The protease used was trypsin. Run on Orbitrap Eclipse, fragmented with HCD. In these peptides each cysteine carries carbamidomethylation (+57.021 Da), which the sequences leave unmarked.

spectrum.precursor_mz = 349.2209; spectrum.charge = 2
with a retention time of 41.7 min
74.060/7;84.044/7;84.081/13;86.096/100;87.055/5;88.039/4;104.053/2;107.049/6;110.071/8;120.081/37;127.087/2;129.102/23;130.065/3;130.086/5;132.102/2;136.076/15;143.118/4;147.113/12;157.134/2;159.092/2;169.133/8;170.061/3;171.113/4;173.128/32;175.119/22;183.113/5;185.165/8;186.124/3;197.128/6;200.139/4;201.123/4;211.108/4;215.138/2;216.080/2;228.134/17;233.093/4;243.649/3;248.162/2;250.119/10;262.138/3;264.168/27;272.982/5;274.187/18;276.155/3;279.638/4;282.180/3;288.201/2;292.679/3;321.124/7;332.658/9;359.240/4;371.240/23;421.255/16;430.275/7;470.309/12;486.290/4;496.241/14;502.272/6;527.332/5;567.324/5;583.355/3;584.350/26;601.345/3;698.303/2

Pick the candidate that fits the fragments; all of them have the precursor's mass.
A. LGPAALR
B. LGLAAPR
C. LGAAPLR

A

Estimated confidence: secure, 99%
Identified fragments: 175.12 is y(1) | 288.20 is y(2) | 359.24 is y(3) | 430.28 is y(4) | 527.33 is y(5) | 264.17 is y(5)++ | 584.35 is y(6) | 292.68 is y(6)++ | 171.11 is b(2) | 567.32 is y(6)-NH3 | 143.12 is a(2) | 86.10 is immonium L/I